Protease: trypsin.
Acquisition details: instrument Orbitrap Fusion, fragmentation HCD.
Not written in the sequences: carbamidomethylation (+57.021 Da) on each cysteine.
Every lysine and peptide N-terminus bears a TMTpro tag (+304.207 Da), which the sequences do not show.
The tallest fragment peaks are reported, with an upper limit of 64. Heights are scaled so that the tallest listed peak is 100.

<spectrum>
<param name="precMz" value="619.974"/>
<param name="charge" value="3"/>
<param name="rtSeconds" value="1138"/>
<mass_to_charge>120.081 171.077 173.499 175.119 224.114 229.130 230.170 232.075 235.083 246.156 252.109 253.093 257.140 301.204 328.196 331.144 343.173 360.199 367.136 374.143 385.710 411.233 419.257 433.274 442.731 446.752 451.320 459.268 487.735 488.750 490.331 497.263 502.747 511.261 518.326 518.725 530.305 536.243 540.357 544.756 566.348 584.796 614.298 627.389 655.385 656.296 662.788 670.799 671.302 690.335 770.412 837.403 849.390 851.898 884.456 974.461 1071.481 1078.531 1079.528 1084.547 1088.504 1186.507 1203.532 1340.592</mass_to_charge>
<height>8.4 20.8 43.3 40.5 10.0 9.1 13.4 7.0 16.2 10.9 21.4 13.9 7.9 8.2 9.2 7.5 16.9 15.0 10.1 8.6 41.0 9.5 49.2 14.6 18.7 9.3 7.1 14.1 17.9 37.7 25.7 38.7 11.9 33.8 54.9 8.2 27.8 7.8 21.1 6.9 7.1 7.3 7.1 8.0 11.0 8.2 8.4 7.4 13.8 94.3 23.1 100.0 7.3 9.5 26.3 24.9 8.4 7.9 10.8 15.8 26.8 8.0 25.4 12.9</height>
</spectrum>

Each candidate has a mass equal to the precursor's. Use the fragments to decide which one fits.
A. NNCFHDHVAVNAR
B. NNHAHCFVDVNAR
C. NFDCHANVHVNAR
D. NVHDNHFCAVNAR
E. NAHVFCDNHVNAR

Option: D; peptide: NVHDNHFCAVNAR.

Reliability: confident
Ion assignments: 120.08 -> Imm-F | 175.12 -> y1 | 224.11 -> int NH-CO | 229.13 -> y2-NH3 | 232.08 -> int CA | 246.16 -> y2 | 252.11 -> int NH | 253.09 -> int HD | 257.14 -> y5-NH3^2 | 328.20 -> b3^2 | 331.14 -> int CAV | 343.17 -> y3-NH3 | 360.20 -> y3 | 367.14 -> int HDN | 385.71 -> b4^2 | 419.26 -> b1 | 442.73 -> b5^2 | 459.27 -> y4 | 487.74 -> y8^2 | 490.33 -> a2 | 502.75 -> b6-NH3^2 | 511.26 -> b6^2 | 518.33 -> b2 | 530.31 -> y5 | 536.24 -> y9-NH3^2 | 544.76 -> y9^2 | 584.80 -> b7^2 | 614.30 -> prec-NH3^3 | 627.39 -> a3 | 655.39 -> b3 | 656.30 -> b8-NH3^2 | 670.80 -> y11^2 | 690.34 -> y6 | 770.41 -> b4 | 837.40 -> y7 | 884.46 -> b5 | 974.46 -> y8 | 1071.48 -> y9-NH3 | 1088.50 -> y9 | 1186.51 -> y10-NH3 | 1203.53 -> y10 | 1340.59 -> y11